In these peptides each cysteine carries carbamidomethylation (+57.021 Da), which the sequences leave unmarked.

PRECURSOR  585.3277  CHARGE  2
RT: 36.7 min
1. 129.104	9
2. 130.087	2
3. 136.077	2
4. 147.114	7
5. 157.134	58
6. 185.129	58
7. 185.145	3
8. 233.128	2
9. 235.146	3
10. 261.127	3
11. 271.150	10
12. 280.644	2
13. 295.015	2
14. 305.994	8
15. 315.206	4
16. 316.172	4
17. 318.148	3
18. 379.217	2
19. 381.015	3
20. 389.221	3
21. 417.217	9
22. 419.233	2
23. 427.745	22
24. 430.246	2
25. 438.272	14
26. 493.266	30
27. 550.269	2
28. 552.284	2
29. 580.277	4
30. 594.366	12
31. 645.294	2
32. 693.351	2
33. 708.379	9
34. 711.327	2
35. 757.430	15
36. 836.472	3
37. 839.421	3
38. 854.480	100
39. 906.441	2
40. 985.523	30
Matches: {"AIMPYGVYKK": "99%"}
Formula: C56H88N12O13S
Calculated monoisotopic mass: 1168.6315 Da
Precursor error: +8.0 ppm
Explained intensity: 86%
Bonds covered: 6 of 9
Observed mass: 1168.641 Da
Residues the ladder does not order: A1-I2, G6-V7, Y8-K9
Explained peaks: 129.104 [y1-H2O+], 130.087 [y1-NH3+], 136.077 [immonium Y], 147.114 [y1+], 157.134 [a2+], 185.129 [b2+], 261.127 [internal PY], 316.172 [b3+], 318.148 [internal PYG], 379.217 [y6++], 417.217 [internal PYGV], 419.233 [y7-NH3++], 427.745 [y7++], 438.272 [y3+], 493.266 [y8++], 580.277 [internal PYGVY], 594.366 [y5+], 708.379 [internal PYGVYK], 757.430 [y6+], 854.480 [y7+], 985.523 [y8+]

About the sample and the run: The sample was sourced from Homo sapiens. Digestion: trypsin. Ions fragmented via HCD.